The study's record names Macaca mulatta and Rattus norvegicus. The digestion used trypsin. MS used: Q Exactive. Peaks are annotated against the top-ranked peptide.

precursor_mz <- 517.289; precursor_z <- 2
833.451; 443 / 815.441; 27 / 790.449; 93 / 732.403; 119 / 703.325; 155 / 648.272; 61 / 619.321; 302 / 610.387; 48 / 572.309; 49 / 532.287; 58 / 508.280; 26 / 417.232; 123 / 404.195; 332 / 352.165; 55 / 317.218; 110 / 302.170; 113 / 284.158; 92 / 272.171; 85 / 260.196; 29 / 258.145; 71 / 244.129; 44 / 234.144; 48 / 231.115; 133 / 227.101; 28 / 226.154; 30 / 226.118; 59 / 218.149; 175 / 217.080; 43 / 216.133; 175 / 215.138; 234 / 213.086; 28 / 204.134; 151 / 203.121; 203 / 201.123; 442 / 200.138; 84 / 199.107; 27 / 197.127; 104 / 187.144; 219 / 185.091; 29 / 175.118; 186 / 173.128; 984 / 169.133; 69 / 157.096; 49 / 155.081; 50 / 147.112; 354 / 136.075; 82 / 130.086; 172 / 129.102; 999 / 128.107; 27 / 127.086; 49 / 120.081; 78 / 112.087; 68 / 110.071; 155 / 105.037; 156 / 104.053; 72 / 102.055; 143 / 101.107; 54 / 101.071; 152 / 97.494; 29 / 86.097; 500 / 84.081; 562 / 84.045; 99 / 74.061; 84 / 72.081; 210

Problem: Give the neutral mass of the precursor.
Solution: Evaluating 2 × (m/z − 1.00728) gives 1032.563 Da.

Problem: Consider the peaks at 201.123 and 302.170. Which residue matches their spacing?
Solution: The gap comes to 101.047. The residue that fits is threonine (T), residue mass 101.048.

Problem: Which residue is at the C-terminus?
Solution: K = lysine.

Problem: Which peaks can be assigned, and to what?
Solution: 147.11 [y1 +K], 204.13 [y2 +G], 404.20 [y4 +PC], 532.29 [y5 +K], 619.32 [y6 +S], 732.40 [y7 +I], 833.45 [y8 +T], 417.23 [y8(2+)], 201.12 [b2 +TV], 302.17 [b3 +T], 129.10 [y1-H2O], 130.09 [y1-NH3], 815.44 [y8-H2O], 284.16 [b3-H2O], 74.06 [a1], 173.13 [a2], 508.28 [precursor-H2O(2+)], 187.14 [int(TI-CO)], 197.13 [int(TI-H2O)], 215.14 [int(TI)], 216.13 [int(SK)], 226.15 [int(KP)], 72.08 [imm. V], 84.08 [imm. K-NH3], 86.10 [imm. L/I], 101.11 [imm. K]

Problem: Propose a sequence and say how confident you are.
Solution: TVTISKPCGK
Confidence in the match: near certain, 99%

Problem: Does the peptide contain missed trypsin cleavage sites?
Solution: Zero missed sites.

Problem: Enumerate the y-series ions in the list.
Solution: y1, y2, y4, y5, y6, y7 and y8.